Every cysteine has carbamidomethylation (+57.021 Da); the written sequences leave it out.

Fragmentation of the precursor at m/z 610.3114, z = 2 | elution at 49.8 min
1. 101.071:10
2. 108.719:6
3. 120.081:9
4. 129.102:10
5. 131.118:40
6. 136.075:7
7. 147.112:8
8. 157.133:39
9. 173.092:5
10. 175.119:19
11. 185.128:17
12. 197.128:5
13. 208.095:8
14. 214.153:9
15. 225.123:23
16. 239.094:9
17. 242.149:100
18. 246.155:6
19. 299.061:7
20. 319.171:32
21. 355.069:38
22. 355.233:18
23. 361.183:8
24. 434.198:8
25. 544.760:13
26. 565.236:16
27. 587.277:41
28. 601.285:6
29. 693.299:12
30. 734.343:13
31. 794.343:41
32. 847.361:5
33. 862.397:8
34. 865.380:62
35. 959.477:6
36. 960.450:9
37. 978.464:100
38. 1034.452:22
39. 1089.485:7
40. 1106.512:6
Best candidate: LQLATQMDGSR 0.99
Mass error: +4.6 ppm
Matched intensity: 66%
Bond coverage: 8 of 10
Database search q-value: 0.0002
Measured neutral mass: 1218.608 Da
Peak identities:
y1 175.119
y3 319.171
y4 434.198
y5 565.236
y6 693.299
y7 794.343
y8 865.380
y9 978.464
b2 242.149
b3 355.233
y9-H2O 960.450
y10-H2O 2+ 544.760
b2-NH3 225.123
a2 214.153
int LA-CO 157.133
int AT 173.092
int LA 185.128
imm Q 101.071

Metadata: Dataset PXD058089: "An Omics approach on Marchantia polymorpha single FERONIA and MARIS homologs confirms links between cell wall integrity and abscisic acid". Material from Marchantia polymorpha was analysed. Recorded for this sample: run type: fraction series; material: thallus with rhizoids; pooled conditions: Tak-1, Tak-2, Mpfer-1, Mpmri-1; extract: strong cation exchange fractionation; fraction: SCX fraction 6. Digestion: trypsin. Note that the data were acquired on Q Exactive Plus with HCD fragmentation.